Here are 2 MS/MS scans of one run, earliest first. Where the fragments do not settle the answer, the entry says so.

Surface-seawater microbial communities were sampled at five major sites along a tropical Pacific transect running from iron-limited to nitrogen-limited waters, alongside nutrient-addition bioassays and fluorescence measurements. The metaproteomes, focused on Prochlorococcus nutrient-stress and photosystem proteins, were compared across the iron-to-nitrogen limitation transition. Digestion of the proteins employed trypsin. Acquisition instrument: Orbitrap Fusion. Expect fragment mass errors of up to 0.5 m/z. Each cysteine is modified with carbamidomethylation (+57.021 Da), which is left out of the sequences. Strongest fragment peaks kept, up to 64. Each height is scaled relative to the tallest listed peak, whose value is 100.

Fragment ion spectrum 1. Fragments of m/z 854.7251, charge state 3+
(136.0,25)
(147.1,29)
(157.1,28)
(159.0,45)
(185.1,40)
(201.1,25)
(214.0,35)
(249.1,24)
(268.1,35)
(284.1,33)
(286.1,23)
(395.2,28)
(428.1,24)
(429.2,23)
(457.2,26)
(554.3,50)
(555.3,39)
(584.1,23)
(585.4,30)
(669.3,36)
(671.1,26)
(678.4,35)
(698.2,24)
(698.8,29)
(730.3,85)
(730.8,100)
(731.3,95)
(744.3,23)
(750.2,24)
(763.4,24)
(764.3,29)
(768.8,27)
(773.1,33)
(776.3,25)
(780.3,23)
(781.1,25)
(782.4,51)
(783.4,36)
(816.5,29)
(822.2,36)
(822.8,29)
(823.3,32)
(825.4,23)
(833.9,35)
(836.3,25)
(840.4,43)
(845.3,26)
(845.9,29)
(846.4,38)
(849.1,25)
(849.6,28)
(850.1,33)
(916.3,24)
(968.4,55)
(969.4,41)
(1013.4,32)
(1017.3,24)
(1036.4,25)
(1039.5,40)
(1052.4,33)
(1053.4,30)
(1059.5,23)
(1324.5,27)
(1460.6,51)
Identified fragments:
| m/z | ion |
|---|---|
| 136.0 | imm. Y |
| 147.1 | y1 |
| 157.1 | a2 |
| 159.0 | imm. W |
| 185.1 | b2 |
| 457.2 | y3 or b5 |
| 554.3 | y4 |
| 669.3 | y5 |
| 764.3 | y13^2 or y6-18 |
| 782.4 | y6 |
| 968.4 | y7 |
| 969.4 | y7+i |
| 1036.4 | b10 |
| 1039.5 | y8 |
Candidate: AINASDMSM(ox)VPDSSTAWIDPFYK
Confidence in the match: 55%
Not ruled out: AINASDM(ox)SMVPDSSTAWIDPFYK (35%)
The site of the modification is ambiguous.

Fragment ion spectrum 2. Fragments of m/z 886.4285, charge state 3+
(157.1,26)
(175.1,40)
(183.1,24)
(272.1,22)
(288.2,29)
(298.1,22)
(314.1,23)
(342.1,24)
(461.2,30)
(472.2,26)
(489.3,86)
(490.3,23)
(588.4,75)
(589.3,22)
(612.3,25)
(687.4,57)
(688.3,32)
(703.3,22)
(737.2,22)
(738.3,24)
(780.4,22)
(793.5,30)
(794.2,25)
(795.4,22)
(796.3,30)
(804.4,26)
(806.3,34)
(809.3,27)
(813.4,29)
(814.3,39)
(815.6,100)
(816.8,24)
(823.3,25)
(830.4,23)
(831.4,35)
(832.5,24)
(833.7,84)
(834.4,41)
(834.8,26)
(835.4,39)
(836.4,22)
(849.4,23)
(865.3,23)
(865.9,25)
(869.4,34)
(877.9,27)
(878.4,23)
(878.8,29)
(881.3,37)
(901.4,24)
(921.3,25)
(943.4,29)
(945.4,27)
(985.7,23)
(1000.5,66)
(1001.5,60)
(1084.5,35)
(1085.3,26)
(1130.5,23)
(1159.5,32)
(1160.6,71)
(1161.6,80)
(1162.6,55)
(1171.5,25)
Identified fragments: nothing assigned
Candidate: no reliable match